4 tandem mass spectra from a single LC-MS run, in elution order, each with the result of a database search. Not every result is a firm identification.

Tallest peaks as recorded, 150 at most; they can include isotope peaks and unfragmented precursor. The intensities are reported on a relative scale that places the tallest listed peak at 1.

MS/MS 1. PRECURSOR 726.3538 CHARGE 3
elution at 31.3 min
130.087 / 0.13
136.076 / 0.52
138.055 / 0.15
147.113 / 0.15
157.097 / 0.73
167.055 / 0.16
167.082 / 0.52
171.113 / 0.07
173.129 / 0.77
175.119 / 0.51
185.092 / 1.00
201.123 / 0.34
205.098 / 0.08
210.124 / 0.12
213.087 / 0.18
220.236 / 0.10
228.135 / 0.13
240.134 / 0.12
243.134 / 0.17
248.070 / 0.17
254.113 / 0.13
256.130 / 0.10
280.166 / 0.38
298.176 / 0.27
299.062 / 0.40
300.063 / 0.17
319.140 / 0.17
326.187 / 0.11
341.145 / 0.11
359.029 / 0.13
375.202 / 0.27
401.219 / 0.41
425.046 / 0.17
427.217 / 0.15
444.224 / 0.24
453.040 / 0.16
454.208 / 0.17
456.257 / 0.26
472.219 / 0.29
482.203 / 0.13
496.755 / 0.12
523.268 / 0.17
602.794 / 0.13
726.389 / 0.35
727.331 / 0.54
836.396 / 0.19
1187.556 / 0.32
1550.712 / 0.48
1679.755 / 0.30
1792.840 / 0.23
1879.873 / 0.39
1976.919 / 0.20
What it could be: {"LSPSLESC[Carbamidomethyl]VPDRGQQYQGR": "secure"}
Ions assigned:
- 185.09: int(SP)
- 173.13: a2
- 157.10: int(SP-CO)
- 167.08: int(SP-H2O)
- 136.08: immonium Y
- 175.12: y1
- 1550.71: y13
- 1879.87: y16
- 280.17: b3-H2O
- 201.12: b2
- 1187.56: y10-NH3
- 1679.76: y14
- 298.18: b3
- 1792.84: y15
- 1976.92: y17
- 836.40: y7
- 213.09: int(PD)
- 248.07: int(SC[Carbamidomethyl])
- 243.13: int(LE)
- 427.22: int(PSLE)
- 602.79: y10^2
- 496.76: y8^2

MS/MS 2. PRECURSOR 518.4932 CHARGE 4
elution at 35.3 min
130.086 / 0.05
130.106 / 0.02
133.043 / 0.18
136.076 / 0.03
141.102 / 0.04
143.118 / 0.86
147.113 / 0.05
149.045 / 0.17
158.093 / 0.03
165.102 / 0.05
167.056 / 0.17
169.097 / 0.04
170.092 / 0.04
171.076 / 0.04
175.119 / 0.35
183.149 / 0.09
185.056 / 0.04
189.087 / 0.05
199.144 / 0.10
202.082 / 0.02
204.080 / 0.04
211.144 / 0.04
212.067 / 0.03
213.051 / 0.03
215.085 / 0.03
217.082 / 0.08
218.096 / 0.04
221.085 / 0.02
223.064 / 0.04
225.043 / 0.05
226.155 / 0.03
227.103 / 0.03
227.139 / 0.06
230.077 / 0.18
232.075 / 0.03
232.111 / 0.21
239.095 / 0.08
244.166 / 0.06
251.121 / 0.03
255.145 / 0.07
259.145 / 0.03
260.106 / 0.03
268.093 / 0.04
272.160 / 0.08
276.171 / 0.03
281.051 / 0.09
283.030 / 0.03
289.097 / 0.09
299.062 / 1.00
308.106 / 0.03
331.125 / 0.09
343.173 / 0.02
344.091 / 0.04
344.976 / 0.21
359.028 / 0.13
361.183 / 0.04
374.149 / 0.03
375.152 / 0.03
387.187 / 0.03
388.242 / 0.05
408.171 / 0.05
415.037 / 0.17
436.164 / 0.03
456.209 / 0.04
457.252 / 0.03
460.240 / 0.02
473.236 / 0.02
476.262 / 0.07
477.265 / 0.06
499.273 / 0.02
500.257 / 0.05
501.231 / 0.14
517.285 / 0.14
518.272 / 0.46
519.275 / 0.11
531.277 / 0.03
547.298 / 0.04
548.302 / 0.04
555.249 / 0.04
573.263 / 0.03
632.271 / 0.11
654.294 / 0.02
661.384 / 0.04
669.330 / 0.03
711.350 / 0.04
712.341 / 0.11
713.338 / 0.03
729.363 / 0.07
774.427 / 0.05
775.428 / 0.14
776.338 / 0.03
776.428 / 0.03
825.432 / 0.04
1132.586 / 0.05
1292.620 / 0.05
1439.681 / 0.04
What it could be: {"[Carbamidomethyl]-ITDNMFC[Carbamidomethyl]AGFKPDEGRR": "favoured"}
Ions assigned:
- 143.12: a1
- 175.12: y1
- 133.04: immonium C(cam)
- 501.23: b4
- 632.27: b5
- 712.34: y6-NH3
- 331.13: int(TDN)
- 289.10: int(C[Carbamidomethyl]AG)
- 272.16: b2
- 729.36: y6
- 244.17: a2
- 130.09: y3^3
- 500.26: y4-NH3
- 1132.59: y10
- 1292.62: y11
- 388.24: y3
- 711.35: y6-H2O
- 1439.68: y12
- 555.25: int(PDEGR)
- 158.09: y1-NH3
- 387.19: b3
- 436.16: int(FC[Carbamidomethyl]AG)
- 531.28: y9^2
- 259.15: y4^2
- 713.34: y6-NH3 13C
- 343.17: int(EGR)
- 473.24: a4
- 499.27: y4-H2O

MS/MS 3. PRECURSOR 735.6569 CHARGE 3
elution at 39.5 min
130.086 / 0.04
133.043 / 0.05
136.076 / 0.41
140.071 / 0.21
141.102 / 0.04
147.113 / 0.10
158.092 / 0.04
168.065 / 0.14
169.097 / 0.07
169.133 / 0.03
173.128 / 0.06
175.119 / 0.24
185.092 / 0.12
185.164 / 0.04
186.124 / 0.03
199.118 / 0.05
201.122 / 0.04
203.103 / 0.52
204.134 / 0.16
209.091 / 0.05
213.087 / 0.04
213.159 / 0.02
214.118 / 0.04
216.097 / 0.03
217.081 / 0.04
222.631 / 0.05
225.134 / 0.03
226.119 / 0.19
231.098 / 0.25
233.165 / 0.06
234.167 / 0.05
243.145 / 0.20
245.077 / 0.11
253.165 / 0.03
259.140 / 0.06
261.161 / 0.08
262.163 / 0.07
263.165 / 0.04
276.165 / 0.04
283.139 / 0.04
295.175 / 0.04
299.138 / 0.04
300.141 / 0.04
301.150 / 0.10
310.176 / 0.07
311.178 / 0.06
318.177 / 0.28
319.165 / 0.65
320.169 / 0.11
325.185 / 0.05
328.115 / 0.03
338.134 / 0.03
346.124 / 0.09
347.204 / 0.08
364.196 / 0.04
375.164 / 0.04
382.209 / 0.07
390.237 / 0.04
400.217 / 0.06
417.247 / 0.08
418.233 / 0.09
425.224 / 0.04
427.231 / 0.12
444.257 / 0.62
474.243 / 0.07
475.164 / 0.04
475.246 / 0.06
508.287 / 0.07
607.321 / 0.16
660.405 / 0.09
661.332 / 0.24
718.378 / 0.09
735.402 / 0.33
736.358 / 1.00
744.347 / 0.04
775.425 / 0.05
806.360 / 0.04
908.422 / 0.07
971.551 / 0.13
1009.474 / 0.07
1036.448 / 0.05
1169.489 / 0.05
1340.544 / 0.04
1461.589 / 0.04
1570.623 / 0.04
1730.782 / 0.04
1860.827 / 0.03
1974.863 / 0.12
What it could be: {"TEDEIRYEC[Carbamidomethyl]TN[Ammonia-loss]GFYPATR": "favoured"}
Ions assigned:
- 444.26: y4
- 203.10: a2
- 136.08: immonium Y
- 231.10: b2
- 175.12: y1
- 607.32: y5
- 1974.86: y16
- 427.23: y4-NH3
- 245.08: int(ED)
- 320.17: int(RY)
- 346.12: b3
- 347.20: y3
- 169.10: int(PA)
- 908.42: y8
- 1009.47: y9
- 259.14: y2-NH3
- 133.04: immonium C(cam)
- 1169.49: y10
- 1036.45: b8
- 222.63: y4^2
- 213.09: b2-H2O
- 158.09: y1-NH3
- 214.12: y4-NH3^2
- 1730.78: y14
- 1461.59: y12
- 141.10: int(PA-CO)
- 217.08: int(ED-CO)
- 744.35: b6
- 475.16: b4
- 276.17: y2
- 328.12: b3-H2O

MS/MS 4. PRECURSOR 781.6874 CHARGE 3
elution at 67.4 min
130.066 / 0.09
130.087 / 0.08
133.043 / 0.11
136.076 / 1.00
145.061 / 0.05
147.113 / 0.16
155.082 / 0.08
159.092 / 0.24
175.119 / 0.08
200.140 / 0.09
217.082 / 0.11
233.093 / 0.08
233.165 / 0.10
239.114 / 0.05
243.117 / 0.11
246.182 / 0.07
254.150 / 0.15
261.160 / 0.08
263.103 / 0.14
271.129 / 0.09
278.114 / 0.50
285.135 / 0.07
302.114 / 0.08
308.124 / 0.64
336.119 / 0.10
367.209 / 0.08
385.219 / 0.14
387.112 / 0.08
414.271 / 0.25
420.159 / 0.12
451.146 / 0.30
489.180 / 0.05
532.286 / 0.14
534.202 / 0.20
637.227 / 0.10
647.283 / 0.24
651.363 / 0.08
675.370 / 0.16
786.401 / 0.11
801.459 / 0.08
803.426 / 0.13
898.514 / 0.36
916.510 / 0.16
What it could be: {"[Carbamidomethyl]-DYDWTSELC[Carbamidomethyl]SMPGVIFHTK": "outside chance"}
Ions assigned:
- 136.08: immonium Y
- 308.12: a2
- 898.51: y8
- 451.15: b3
- 159.09: immonium W
- 147.11: y1
- 254.15: int(PGV)
- 385.22: y3
- 532.29: y4
- 133.04: immonium C(cam)
- 217.08: int(SE)
- 336.12: b2
- 637.23: b4
- 233.17: int(IF-CO)
- 261.16: int(IF)
- 155.08: int(PG)
- 651.36: int(PGVIFH)
- 302.11: int(DW)
- 367.21: y3-H2O
- 130.09: y1-NH3
- 801.46: y7
- 285.14: int(FH)
- 239.11: int(HT)
- 145.06: a1

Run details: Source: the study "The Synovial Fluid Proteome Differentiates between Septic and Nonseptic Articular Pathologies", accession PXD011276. The sample was prepared from Equus caballus. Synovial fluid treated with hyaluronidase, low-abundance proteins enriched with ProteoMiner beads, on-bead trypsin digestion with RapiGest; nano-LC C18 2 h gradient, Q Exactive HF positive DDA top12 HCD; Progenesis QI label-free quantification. The proteins were cleaved with trypsin.